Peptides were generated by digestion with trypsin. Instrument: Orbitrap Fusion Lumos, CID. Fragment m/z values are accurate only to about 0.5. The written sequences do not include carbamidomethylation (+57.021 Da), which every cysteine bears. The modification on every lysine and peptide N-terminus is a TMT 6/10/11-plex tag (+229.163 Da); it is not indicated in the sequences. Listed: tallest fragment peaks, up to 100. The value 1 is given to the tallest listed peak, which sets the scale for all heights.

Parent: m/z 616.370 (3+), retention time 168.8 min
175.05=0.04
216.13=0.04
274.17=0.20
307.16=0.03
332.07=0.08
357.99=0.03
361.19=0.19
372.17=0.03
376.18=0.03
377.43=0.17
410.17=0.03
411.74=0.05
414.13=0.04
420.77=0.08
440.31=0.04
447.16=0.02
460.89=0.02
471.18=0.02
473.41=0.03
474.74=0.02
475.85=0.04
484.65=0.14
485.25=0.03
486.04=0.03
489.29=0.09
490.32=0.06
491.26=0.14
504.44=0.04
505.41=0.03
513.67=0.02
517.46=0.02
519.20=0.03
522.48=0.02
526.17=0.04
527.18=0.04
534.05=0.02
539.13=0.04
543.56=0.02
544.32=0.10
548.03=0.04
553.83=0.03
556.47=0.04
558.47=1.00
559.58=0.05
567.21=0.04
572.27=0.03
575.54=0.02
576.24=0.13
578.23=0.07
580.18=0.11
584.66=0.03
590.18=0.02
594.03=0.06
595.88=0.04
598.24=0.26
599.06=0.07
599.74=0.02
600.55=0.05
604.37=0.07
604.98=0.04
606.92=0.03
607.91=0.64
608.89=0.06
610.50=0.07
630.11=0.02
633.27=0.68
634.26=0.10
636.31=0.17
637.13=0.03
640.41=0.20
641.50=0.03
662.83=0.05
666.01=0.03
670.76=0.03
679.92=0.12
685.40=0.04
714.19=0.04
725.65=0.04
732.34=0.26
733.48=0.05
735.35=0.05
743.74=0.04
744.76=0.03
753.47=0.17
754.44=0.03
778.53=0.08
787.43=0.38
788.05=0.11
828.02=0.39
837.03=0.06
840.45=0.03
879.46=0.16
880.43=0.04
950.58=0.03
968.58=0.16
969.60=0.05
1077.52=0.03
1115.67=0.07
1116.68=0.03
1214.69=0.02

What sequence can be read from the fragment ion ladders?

The precursor at m/z 616.370 with charge 3+ has a neutral mass of 1846.088 Da.

From a start of water plus a proton (19.018), the y ions read from the C-terminal end:
y1 175.05: +156.03 = R
y2 274.17: +99.12 = V
y3 361.19: +87.02 = S
y4 489.29: +128.10 = Q
y5 576.24: +86.95 = S
y6 633.27: +57.03 = G
y7 732.34: +99.07 = V
y8 879.46: +147.12 = F
Gap from the last y ion to MH+: 967.64 = a stretch of undetermined residues

b series, N-terminal end first, starting from the mass of a proton (1.007):
b? 640.41: +639.40 = a stretch of undetermined residues
b? 753.47: +113.06 = L/I
b? 840.45: +86.98 = S
b? 968.58: +128.13 = Q
b? 1115.67: +147.09 = F
b? 1214.69: +99.02 = V

These steps get as far as <639.40>LSQFVGSQSVR, leaving the gaps open. I and L are not distinguished.

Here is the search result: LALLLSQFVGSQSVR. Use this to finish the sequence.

[TMT6plex]-LALL weighs 639.452, for the gap of 639.40.
The whole peptide comes to 1846.088 Da, against 1846.088 measured.

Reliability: 99%
Fragment assignments:
* 175.05 = y1
* 274.17 = y2
* 361.19 = y3
* 489.29 = y4
* 576.24 = y5
* 633.27 = y6
* 732.34 = y7
* 879.46 = y8
* 440.31 = y8^2+
* 604.37 = y11^2+
* 640.41 = b4
* 753.47 = b5
* 377.43 = b5^2+
* 840.45 = b6
* 968.58 = b7
* 484.65 = b7^2+
* 1115.67 = b8
* 558.47 = b8^2+
* 1214.69 = b9
* 607.91 = b9^2+
* 636.31 = b10^2+
* 679.92 = b11^2+
* 787.43 = b13^2+
* 471.18 = y4-H2O
* 828.02 = b14-H2O^2+
* 634.26 = y6 isotope
* 641.50 = b4 isotope
* 733.48 = y7 isotope
* 754.44 = b5 isotope
* 880.43 = y8 isotope
* 969.60 = b7 isotope
* 1116.68 = b8 isotope